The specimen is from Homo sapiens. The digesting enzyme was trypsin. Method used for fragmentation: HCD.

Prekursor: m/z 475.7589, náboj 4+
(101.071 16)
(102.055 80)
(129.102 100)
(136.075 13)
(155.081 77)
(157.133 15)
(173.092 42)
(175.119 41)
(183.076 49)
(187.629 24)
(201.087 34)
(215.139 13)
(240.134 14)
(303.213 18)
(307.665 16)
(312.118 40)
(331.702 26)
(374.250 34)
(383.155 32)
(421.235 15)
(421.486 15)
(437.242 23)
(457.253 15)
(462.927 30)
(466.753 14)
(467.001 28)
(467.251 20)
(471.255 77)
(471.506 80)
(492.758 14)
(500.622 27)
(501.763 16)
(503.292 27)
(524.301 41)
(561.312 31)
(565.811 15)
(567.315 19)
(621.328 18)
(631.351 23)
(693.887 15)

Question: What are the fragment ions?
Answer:
- 101.071: immonium Q
- 102.055: a1+
- 173.092: a2+
- 175.119: y1+
- 183.076: b2-H2O+
- 187.629: y3++
- 201.087: b2+
- 303.213: y2+
- 307.665: y5-NH3++
- 312.118: b3-H2O+
- 374.250: y3+
- 383.155: b4-H2O+
- 437.242: y7++
- 462.927: y11+++
- 471.255: parent-H2O++++
- 471.506: parent-NH3++++
- 492.758: y8-H2O++
- 500.622: y12+++
- 501.763: y8++
- 503.292: y4+
- 524.301: y13+++
- 565.811: y9++
- 567.315: y14+++
- 621.328: y10-NH3++
- 631.351: y5+
- 693.887: y11++

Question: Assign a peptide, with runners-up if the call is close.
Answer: EAEALKQKELEQEAKR (prob. 99%)

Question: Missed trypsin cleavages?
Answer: 3; cleavage was missed after K6, K8 and K15.

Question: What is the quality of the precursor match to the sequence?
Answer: A theoretical m/z of 475.7588 puts the error at +0.2 ppm.